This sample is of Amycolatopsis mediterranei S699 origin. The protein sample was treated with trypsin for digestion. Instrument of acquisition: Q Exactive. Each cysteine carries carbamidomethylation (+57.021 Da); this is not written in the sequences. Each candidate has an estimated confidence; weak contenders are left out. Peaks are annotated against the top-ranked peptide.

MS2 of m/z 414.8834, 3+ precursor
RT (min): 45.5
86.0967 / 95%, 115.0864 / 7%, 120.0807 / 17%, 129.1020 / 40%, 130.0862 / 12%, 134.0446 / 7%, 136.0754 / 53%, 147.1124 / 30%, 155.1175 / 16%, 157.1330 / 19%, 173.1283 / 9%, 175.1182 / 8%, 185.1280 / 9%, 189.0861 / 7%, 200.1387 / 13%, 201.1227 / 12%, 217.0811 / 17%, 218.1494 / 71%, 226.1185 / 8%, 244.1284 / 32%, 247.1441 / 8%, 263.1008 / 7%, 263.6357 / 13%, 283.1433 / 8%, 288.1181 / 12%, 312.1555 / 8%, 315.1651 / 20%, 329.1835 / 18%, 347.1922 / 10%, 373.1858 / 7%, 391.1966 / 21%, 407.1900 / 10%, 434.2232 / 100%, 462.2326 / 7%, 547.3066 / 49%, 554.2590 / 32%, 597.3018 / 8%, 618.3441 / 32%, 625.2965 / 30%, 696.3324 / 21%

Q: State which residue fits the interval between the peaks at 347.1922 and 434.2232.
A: Gap of 87.0310 observed, consistent with residue mass 87.0320 for serine (S).

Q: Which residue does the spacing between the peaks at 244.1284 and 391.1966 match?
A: The step is 147.0682; phenylalanine (F) has residue mass 147.0684 and matches it.

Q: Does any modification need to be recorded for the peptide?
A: No modifications to list.

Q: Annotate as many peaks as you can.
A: 147.11 (y_1); 218.15 (y_2); 347.19 (y_3); 434.22 (y_4); 547.31 (y_5); 618.34 (y_6); 244.13 (b_2); 391.20 (b_3); 554.26 (b_4); 625.30 (b_5); 696.33 (b_6); 129.10 (y_1-H2O); 130.09 (y_1-NH3); 200.14 (y_2-H2O); 201.12 (y_2-NH3); 329.18 (y_3-H2O); 226.12 (b_2-H2O); 373.19 (b_3-H2O); 597.30 (a_5); 157.13 (int(AL-CO)); 185.13 (int(AL)); 189.09 (int(SE-CO)); 217.08 (int(SE)); 263.10 (int(DF)); 288.12 (int(SEA)); 86.10 (imm L/I); 120.08 (imm F); 136.08 (imm Y)

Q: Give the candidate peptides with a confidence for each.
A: KDFYAALSEAK, probability 0.99